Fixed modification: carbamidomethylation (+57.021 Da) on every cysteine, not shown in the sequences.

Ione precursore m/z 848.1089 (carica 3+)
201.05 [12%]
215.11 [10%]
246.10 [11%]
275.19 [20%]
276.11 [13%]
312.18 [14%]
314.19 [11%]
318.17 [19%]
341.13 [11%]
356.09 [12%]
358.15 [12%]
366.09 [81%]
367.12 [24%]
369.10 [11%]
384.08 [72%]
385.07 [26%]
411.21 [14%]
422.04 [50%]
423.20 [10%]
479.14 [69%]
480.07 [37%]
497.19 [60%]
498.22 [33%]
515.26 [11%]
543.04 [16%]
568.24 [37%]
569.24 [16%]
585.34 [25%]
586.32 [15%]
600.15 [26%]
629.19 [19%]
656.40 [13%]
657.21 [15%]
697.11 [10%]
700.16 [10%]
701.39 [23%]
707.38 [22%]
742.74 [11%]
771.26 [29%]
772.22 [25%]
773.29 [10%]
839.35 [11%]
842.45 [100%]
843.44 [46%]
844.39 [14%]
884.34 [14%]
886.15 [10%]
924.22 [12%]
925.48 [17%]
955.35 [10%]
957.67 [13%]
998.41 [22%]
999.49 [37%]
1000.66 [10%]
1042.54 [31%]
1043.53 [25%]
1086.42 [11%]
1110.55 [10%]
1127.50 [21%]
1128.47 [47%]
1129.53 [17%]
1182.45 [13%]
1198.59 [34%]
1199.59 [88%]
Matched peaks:
246.10,y2 +AR
515.26,y4 +AK[Butyryl]
842.45,y7 +PVM
422.04,y7++
1042.54,y9 +SI
957.67,y17++
318.17,b3 +MAD
629.19,b6 +PTI
701.39,b13++
497.19,y4-H2O
839.35,b8-H2O
1043.53,y9 iso1
Putative peptide: MADPTIVEEVMNAVSIPVMAK[Butyryl]AR
Conf.: very low
Precursor neutral mass: 2541.305 Da

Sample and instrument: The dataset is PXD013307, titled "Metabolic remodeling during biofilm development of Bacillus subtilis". The specimen is from Bacillus subtilis subsp. subtilis NCIB 3610 = ATCC 6051 = DSM 10. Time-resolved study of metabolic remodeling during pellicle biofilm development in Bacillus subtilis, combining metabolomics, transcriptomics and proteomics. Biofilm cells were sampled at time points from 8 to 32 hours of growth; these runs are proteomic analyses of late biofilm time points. Sample details: strain: NCIB 3610; material: pellicle biofilm cells; time: 28 h. Proteolytic enzyme: trypsin. Fragmented using HCD. The fragment scans are low resolution (about ±0.5 m/z).